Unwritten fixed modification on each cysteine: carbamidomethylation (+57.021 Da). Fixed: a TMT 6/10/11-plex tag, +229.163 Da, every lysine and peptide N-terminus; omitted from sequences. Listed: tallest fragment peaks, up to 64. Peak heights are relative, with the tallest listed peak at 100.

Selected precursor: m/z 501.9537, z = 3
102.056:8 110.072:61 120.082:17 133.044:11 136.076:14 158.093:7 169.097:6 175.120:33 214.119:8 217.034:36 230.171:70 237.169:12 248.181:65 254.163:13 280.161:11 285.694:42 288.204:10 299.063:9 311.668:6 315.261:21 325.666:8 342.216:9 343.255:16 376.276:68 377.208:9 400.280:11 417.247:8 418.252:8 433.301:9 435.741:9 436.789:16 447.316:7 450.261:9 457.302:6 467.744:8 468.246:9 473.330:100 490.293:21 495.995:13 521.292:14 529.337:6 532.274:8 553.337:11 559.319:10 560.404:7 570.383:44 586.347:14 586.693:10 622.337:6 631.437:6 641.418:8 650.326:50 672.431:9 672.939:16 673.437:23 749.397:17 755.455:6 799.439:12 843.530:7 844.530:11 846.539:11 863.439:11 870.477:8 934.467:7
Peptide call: M[Oxidation]LCVNAPPK (99%)
Mods: oxidation on M1; Chemical formula: C60[13C]8H116N14[15N]2O17S2; Precursor mass error: +2.5 ppm; Cleavages seen: 8 of 8; From protein: Protein FAM98A (Fam98a, Q5FWT1); Position in protein: 124-132; Protein's organism: Rattus norvegicus; Precursor neutral mass: 1502.839 Da; Residues the ladder does not order: none
Peaks accounted for: {"473.330": "y2", "230.171": "intact tag", "376.276": "y1", "650.326": "b3", "570.383": "y3", "285.694": "y3++", "490.293": "b2", "749.397": "b4", "799.439": "b5-CH4SO", "237.169": "y2++", "133.044": "Imm-C(cam)", "863.439": "b5", "377.208": "b1", "870.477": "b6-CH4SO", "641.418": "y4", "934.467": "b6", "622.337": "a3", "755.455": "y5"}

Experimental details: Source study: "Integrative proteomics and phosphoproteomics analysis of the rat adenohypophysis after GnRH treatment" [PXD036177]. Source species: Rattus norvegicus. The sample: material: adenohypophysis; multiplexed conditions: negative control and GnRH (gonadorelin) treated. Enzyme used for proteolysis: trypsin. Which instrument and fragmentation? Q Exactive HF and HCD.